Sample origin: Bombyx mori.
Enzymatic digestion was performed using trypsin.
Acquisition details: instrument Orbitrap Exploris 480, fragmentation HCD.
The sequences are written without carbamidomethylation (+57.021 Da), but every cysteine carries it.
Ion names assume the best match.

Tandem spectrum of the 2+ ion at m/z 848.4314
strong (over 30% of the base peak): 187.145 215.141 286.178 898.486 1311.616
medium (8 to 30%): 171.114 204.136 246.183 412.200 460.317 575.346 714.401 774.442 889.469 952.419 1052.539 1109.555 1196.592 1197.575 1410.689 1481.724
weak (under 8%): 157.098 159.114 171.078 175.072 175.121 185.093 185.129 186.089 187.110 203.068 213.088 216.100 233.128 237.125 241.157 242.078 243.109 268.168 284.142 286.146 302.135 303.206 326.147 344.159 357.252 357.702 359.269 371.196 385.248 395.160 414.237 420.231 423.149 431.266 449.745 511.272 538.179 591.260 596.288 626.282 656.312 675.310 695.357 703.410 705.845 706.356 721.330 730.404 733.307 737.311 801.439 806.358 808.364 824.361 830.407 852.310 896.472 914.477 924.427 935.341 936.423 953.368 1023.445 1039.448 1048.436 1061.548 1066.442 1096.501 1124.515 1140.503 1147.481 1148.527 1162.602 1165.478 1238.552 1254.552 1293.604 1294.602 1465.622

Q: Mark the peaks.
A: 246.183 -> y2+ +VK, 359.269 -> y3+ +I, 460.317 -> y4+ +T, 575.346 -> y5+ +D, 703.410 -> y6+ +Q, 774.442 -> y7+ +A, 889.469 -> y8+ +D, 1052.539 -> y9+ +Y, 1109.555 -> y10+ +G, 1196.592 -> y11+ +S, 1311.616 -> y12+ +N[+0.9840], 656.312 -> y12++, 1410.689 -> y13+ +V, 705.845 -> y13++, 1481.724 -> y14+ +A, 215.141 -> b2+ +TL, 286.178 -> b3+ +A, 385.248 -> b4+ +V, 1293.604 -> y12-H2O+, 268.168 -> b3-H2O+, 187.145 -> a2+, 357.252 -> a4+, 171.114 -> internal AV, 175.072 -> internal N[+0.9840]S-CO, 185.129 -> internal LA, 203.068 -> internal N[+0.9840]S, 302.135 -> internal VN[+0.9840]S, 1294.602 -> y12-H2O+ 13C

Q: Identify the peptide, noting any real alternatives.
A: TLAVN[+0.9840]SGYDAQDTIVK
Confidence: 0.99

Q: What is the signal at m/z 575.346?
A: m/z 575.346: y5+, the last 5 residues (DTIVK), charge 1+.

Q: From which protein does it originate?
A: Chaperonin subunit 6a zeta (692796, Q2F6C3), residues 450 to 465.

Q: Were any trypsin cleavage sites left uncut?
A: No.

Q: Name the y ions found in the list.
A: y2, y3, y4, y5, y6, y7, y8, y9, y10, y11, y12, y13 and y14.